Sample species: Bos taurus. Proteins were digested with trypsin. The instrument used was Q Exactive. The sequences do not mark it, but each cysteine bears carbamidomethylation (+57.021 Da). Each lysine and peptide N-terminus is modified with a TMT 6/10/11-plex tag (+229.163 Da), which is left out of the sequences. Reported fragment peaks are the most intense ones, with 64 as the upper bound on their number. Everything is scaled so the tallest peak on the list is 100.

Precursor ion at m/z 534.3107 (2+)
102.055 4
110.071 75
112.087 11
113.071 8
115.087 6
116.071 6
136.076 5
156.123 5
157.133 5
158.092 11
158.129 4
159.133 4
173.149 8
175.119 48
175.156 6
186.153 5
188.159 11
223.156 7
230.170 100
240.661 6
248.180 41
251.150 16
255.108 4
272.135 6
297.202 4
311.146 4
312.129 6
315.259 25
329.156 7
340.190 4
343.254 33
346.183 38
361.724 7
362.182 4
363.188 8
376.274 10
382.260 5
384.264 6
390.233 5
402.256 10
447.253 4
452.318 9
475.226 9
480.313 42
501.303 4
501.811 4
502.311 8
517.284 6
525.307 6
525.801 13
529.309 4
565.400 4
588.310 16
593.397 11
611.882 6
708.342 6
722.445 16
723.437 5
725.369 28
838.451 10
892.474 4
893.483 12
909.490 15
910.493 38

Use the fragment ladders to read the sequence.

The precursor's neutral mass is 1066.607 Da, given m/z 534.3107 and charge 2+.

In the y series, reading runs from the C-terminus and begins at water plus a proton (19.018):
y1 175.119: +156.101 = R
y3 346.183: +171.064 = a gap (could be G + N, in either order)
y4 475.226: +129.043 = E
y5 588.310: +113.084 = L/I
y6 725.369: +137.059 = H
What remains between the final y ion and the whole peptide (MH+)? 342.25 = L/I with the terminal +229.16

From the N-terminus, the b series, with one proton (1.007) as its origin:
b1 343.254: +342.247 = L/I with the terminal +229.16
b2 480.313: +137.059 = H
b3 593.397: +113.084 = L/I
b4 722.445: +129.048 = E
Subtract the last b ion from the whole peptide (MH+, less water): 327.16 = a gap of unknown composition

Result: LHLE{171.064}R, incomplete where a mass is shown. L stands for leucine or isoleucine, which have the same mass.

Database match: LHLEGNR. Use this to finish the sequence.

The gap of 171.064 is GN, calculated 171.064.
Its calculated mass is 1066.609 Da, and the precursor gives 1066.607.

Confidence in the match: confident
Peak assignments: 175.12: y1; 346.18: y3; 475.23: y4; 588.31: y5; 725.37: y6; 363.19: y6 2+; 343.25: b1; 480.31: b2; 593.40: b3; 722.45: b4; 361.72: b4 2+; 390.23: b5 2+; 447.25: b6 2+; 158.09: y1-NH3; 272.14: y2-NH3; 329.16: y3-NH3; 708.34: y6-NH3; 315.26: a1; 452.32: a2; 565.40: a3; 525.31: precursor-H2O 2+; 525.80: precursor-NH3 2+; 223.16: internal HL-CO; 251.15: internal HL; 102.06: imm. E; 110.07: imm. H; 112.09: imm. R-NH3; 230.17: intact tag